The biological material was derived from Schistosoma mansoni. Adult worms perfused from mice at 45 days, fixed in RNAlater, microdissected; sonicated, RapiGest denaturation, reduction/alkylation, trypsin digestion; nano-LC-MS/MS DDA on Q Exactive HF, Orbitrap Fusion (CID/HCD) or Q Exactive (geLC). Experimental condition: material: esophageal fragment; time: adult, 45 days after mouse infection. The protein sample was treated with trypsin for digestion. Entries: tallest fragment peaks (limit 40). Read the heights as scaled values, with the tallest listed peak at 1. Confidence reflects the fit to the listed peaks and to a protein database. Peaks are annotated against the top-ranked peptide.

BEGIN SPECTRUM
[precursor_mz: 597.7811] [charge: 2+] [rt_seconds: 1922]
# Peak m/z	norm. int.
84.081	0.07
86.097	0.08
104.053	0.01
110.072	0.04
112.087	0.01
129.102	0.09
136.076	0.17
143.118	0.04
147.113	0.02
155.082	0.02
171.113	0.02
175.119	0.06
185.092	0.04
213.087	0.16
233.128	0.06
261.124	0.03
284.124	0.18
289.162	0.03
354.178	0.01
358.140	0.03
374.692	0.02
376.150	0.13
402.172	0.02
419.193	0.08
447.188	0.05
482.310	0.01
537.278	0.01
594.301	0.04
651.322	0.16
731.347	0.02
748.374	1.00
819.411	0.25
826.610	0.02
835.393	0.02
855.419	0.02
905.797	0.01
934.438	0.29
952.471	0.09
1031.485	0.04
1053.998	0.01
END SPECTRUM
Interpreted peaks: [(175.119, "y1 +R"), (537.278, "y5"), (594.301, "y6 +G"), (651.322, "y7 +G"), (748.374, "y8 +P"), (374.692, "y8²⁺"), (819.411, "y9 +A"), (934.438, "y10 +D"), (1031.485, "y11 +P"), (261.124, "b2 +YP"), (376.150, "b3 +D"), (447.188, "b4 +A"), (731.347, "y8-NH3"), (358.140, "b3-H2O"), (233.128, "a2"), (419.193, "a4"), (155.082, "internal PG"), (185.092, "internal PD-CO"), (213.087, "internal PD"), (284.124, "internal PDA"), (354.178, "internal PGGAA"), (112.087, "immonium R-NH3"), (136.076, "immonium Y")]
Proposed sequence: YPDAPGGAAYGR
Conf.: 99%
Competing matches: none in contention
PTMs: none
Molecular formula: C53H75N15O17
Explained intensity: 83%
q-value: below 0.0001
Precursor neutral mass: 1193.548 Da
Stretches of unproven order: A8-G11